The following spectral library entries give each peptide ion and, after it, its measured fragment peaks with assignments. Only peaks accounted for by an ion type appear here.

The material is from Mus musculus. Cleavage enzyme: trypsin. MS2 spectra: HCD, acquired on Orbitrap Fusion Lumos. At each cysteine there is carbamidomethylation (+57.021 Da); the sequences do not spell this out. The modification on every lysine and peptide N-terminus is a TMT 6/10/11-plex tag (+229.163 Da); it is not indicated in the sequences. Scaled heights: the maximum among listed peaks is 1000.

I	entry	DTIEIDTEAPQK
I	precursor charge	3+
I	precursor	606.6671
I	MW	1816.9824
idx	peak_mz	abundance	Annotation
1	199.0711	72	internal DT-H2O
2	217.0817	34	internal DT
3	226.1183	35	internal PQ
4	229.1180	53	internal ID
5	230.1700	181	tag ion
6	231.0974	50	internal TE
7	292.6834	58	y3-NH3 2+
8	301.1968	346	y3 2+
9	345.1969	53	b1
10	376.2753	457	y1
11	446.2444	156	b2
12	487.3071	116	y2-NH3
13	504.3338	348	y2
14	531.3336	61	a3
15	559.3282	289	b3
16	601.3865	894	y3
17	660.3726	69	a4
18	672.4236	151	y4
19	688.3706	1000	b4
20	801.4550	250	b5
21	916.4816	418	b6
22	999.5186	172	b7-H2O
23	1017.5303	92	b7
24	1128.5590	39	b8-H2O
25	1146.5708	90	b8
END
Match confidence: 0.99

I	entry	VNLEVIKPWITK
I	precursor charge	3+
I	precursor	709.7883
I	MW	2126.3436
idx	peak_mz	abundance	Annotation
1	228.1342	54	internal NL
2	230.1700	1000	tag ion
3	284.1393	79	internal PW
4	301.2434	172	a1
5	329.2384	240	b1
6	376.2753	234	y1
7	443.2810	145	b2
8	477.3229	341	y2
9	528.3696	77	a3
10	556.3647	137	b3
11	590.4070	183	y3
12	615.9004	121	y6 2+
13	627.9122	487	b7 2+
14	657.4128	65	a4
15	672.4442	59	y7 2+
16	685.4071	402	b4
17	721.9762	87	y8 2+
18	769.4800	87	b9 2+
19	776.4877	116	y4
20	784.4755	313	b5
21	826.0201	53	b10 2+
22	873.5383	809	y5
23	897.5593	184	b6
24	900.0621	54	y11 2+
25	1230.7942	65	y6
END
Match confidence: 0.99

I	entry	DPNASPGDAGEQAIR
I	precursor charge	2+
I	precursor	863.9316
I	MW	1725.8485
idx	peak_mz	abundance	Annotation
1	175.1188	211	y1
2	212.1028	127	internal PN
3	230.1700	423	tag ion
4	270.1082	191	internal PGD
5	271.1761	59	y2-NH3
6	283.1397	87	internal PNA
7	341.1455	84	internal PGDA
8	345.1970	924	b1
9	370.1724	107	internal PNAS
10	470.2724	66	y4-NH3
11	487.2985	190	y4
12	527.2082	92	internal PGDAGE
13	528.2968	72	a3
14	556.2936	241	b3
15	599.3341	155	a4
16	627.3293	252	b4
17	686.3656	99	a5
18	696.3511	135	b5-H2O
19	714.3618	255	b5
20	744.3990	908	y7
21	983.4635	132	b8
22	996.4754	87	y10-NH3
23	1013.5008	448	y10
24	1100.5251	218	y11
25	1171.5660	106	y12
26	1240.5662	69	b11
27	1382.6631	1000	y14
END
Match confidence: 0.99

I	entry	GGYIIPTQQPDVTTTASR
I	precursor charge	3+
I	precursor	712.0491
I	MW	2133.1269
idx	peak_mz	abundance	Annotation
1	171.1128	41	internal PT-CO
2	175.1189	55	y1
3	181.0971	59	internal PT-H2O
4	185.0919	39	internal PD-CO
5	199.1076	50	internal PT
6	213.0868	109	internal PD
7	230.1134	33	internal TQ
8	230.1700	87	tag ion
9	257.1241	56	internal QQ
10	309.1554	79	internal PTQ-H2O
11	312.1551	50	internal PDV
12	327.1660	66	internal PTQ
13	333.1876	29	y3
14	344.2130	55	b2
15	434.2354	49	y4
16	455.2248	63	internal PTQQ
17	479.2813	171	a3
18	507.2762	641	b3
19	535.2828	72	y5
20	592.3652	256	a4
21	620.3599	1000	b4
22	636.3308	170	y6
23	705.4492	124	a5
24	733.4440	632	b5
25	735.3988	313	y7
26	850.4261	125	y8
27	929.4677	51	y9-H2O
28	931.5438	35	b7
29	947.4783	711	y9
30	1058.5115	87	y10-NH3
31	1075.5366	82	y10
32	1186.5718	40	y11-NH3
33	1401.6948	47	y13
END
Match confidence: 0.99

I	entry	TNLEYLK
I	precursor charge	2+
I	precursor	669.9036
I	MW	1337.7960
idx	peak_mz	abundance	Annotation
1	136.0754	70	imm. Y
2	230.1698	1000	tag ion
3	376.2751	569	y1
4	489.3592	230	y2
5	558.3436	58	b3
6	652.4229	139	y3
7	659.3936	49	a4
8	687.3867	238	b4
9	822.4571	86	a5
10	850.4452	165	b5
11	963.5364	109	b6
END
Match confidence: 0.95